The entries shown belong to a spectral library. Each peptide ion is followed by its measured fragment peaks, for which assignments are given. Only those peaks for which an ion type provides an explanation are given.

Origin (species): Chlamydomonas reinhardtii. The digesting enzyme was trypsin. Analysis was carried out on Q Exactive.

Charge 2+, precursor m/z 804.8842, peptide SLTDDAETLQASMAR
514.2210 16 b5-18
535.2600 44 y5
585.2530 23 b6-18
663.3270 78 y6
704.8320 18 y13^2
714.2940 14 b7-18
732.2950 12 b7
776.4080 26 y7
815.3440 17 b8-18
833.3470 19 b8
877.4520 100 y8
928.4210 11 b9-18
1006.5050 43 y9
1077.5320 30 y10
1174.5750 10 y11-18
Reliability: firm, 99%